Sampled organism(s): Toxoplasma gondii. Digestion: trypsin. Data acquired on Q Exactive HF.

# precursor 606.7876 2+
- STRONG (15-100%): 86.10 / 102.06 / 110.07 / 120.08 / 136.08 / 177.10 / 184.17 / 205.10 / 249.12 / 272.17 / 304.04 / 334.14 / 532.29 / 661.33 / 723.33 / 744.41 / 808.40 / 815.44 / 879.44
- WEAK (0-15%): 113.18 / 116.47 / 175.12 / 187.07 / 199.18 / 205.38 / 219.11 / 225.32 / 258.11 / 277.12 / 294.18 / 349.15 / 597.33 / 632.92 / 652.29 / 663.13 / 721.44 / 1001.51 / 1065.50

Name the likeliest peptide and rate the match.
FGEAFEM(+15.99)IPR (99%)

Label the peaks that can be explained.
Imm-L/I = 86.10, Imm-E = 102.06, Imm-F = 120.08, y1 = 175.12, a2 = 177.10, internal-GE = 187.07, b2 = 205.10, internal-AF = 219.11, internal-FE-CO = 249.12, internal-GEA = 258.11, y2 = 272.17, internal-FE = 277.12, b3 = 334.14, y4 = 532.29, y5-CH4SO = 597.33, y5 = 661.33, y6 = 808.40, y7-CH4SO = 815.44, y7 = 879.44, y9 = 1065.50

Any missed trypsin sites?
Zero.

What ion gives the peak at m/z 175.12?
m/z 175.12 corresponds to y1, i.e. the last residue (R), charge 1+.